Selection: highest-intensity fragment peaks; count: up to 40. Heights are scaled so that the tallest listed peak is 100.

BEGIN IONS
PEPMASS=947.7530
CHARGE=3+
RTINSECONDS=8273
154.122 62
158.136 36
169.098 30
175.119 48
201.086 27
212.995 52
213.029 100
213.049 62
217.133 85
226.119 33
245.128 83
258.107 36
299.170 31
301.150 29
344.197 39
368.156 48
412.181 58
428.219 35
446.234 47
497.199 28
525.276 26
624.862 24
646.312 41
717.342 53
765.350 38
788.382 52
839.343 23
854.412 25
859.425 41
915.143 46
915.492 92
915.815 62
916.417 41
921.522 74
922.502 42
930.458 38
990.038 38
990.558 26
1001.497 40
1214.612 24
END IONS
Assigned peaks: [(175.119, "y1 +R"), (446.234, "y4 +PSS"), (646.312, "y6 +AE"), (717.342, "y7 +A"), (788.382, "y8 +A"), (859.425, "y9 +A"), (930.458, "y10 +A"), (1001.497, "y11 +A"), (1214.612, "y14 +AAA"), (245.128, "y2-NH3"), (428.219, "y4-H2O"), (368.156, "b3-NH3"), (497.199, "b4-NH3")]
Proposed sequence: QQQEEQEQQEAAEAAAAAAAAAAEPSSR
Certainty: 0.90
Chemical formula: C113H181N37O49 | Share of listed intensity explained: 32% | Backbone bonds with an ion: 9 of 27 | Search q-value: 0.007 | Measured neutral mass: 2840.237 Da

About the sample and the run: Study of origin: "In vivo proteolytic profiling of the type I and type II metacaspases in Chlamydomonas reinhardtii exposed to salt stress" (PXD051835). The sample was sourced from Chlamydomonas reinhardtii. Recorded for this sample: material: cells; extract: N-terminal peptides enriched by strong cation exchange; mix: wild type (light label) and metacaspase mutant (heavy label). The protease here was trypsin. The peptide ions were fragmented by HCD; the mass spectrometer was Q Exactive HF.